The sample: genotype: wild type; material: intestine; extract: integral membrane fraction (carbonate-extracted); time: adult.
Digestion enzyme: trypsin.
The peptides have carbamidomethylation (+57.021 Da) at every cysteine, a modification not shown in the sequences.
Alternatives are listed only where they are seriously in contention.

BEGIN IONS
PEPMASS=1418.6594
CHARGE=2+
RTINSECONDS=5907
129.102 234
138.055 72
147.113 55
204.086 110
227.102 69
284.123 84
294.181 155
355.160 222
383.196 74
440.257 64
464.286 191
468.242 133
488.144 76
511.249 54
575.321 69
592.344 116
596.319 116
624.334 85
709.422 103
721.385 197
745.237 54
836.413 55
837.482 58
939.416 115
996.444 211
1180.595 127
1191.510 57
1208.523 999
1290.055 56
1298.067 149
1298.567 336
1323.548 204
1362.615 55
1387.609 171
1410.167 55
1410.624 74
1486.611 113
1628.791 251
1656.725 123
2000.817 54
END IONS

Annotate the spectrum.
147.11 = y(1), 294.18 = y(2), 464.29 = y(4), 592.34 = y(5), 721.39 = y(6), 836.41 = y(7), 996.44 = y(8), 1208.52 = y(10), 1323.55 = y(11), 1486.61 = y(12), 1656.73 = y(14), 1298.07 = y(23)++, 709.42 = b(7), 837.48 = b(8), 1180.60 = b(11), 1628.79 = b(15), 129.10 = y(1)-H2O, 575.32 = y(5)-NH3, 227.10 = int. PE, 284.12 = int. PEG, 355.16 = int. PEGA, 468.24 = int. PEGAI, 488.14 = int. DPDC, 1298.57 = y(23)++ iso1

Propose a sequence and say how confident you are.
IKPEGAIQNNDGLYDPDCDEQGLFK (prob. 99%)

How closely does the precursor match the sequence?
We calculate m/z 1418.6583, so the error is +0.7 ppm.

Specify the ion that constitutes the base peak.
m/z 1208.523 is identified as y(10), representing the last 10 residues (PDCDEQGLFK), charge 1+.

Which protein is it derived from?
Epithelial cell adhesion molecule (Epcam, Q99JW5), residues 82 to 106.

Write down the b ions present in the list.
b7, b8, b11 and b15.